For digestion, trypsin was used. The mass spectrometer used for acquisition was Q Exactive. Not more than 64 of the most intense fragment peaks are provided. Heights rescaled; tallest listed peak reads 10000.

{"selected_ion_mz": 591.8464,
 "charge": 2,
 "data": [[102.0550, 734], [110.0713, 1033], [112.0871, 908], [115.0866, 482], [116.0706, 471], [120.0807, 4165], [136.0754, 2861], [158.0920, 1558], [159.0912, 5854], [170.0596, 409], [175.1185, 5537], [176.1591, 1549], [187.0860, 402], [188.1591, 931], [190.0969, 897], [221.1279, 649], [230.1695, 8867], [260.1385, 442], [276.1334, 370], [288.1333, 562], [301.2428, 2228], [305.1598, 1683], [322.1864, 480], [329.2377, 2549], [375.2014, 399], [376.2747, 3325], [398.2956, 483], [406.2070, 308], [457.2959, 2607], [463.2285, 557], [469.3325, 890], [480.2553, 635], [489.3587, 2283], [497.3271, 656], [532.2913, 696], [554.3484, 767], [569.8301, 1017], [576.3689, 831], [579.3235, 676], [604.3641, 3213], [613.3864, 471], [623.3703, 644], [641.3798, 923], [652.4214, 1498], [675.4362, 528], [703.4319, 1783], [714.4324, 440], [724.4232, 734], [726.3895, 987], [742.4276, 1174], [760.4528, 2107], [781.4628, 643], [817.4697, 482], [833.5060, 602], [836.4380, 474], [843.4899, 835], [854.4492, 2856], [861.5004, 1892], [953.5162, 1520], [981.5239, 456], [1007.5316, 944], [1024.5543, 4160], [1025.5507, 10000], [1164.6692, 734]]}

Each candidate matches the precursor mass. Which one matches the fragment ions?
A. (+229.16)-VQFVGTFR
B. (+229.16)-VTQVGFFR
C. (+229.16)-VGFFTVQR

The answer is (+229.16)-VQFVGTFR, option A. b and y ions with a match: 12 for A, 6 for B and 3 for C.

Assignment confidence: confident, 99%
Explained peaks:
mz,ion
230.1695,cleaved tag
175.1185,y1
120.0807,imm. F
604.3641,b3
854.4492,y7
457.2959,b2
329.2377,b1
301.2428,a1
760.4528,b5
861.5004,b6
703.4319,b4
305.1598,y2-17
158.0920,y1-17
726.3895,y6
112.0871,imm. R-17
843.4899,b6-18
576.3689,a3
579.3235,y5
480.2553,y4
833.5060,a6
463.2285,y4-17
675.4362,a4
322.1864,y2
836.4380,y7-18
375.2014,int QFV
406.2070,y3-17